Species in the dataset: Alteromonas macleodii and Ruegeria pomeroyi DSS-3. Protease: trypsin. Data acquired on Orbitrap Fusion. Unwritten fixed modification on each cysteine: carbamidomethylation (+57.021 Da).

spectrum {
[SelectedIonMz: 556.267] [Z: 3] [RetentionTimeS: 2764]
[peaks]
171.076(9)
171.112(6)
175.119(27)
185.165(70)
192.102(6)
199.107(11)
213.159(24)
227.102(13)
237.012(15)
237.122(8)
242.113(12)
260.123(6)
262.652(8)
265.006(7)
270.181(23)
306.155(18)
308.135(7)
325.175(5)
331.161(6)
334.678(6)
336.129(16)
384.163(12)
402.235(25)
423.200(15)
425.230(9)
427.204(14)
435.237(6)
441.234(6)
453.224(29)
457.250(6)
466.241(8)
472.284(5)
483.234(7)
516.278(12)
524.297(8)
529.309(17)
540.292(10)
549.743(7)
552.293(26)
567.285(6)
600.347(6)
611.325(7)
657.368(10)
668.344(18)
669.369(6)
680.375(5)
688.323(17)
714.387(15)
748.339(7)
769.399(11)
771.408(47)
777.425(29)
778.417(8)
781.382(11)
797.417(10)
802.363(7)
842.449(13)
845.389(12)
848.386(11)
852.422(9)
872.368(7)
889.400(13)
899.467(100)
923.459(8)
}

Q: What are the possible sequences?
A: PAHFVPESNGDNPSAK
P(correct): 0.99
Other contenders: none

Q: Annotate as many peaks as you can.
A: 306.16 b3; 325.18 b6^2+; 402.24 y4; 425.23 a4; 453.22 b4; 516.28 y5; 524.30 a5; 549.74 y11-NH3^2+; 552.29 b5; 688.32 y7; 802.36 y8; 872.37 y9-NH3; 889.40 y9

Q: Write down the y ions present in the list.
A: y4, y5, y7, y8 and y9.

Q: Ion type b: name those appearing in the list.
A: b3, b4, b5 and b6.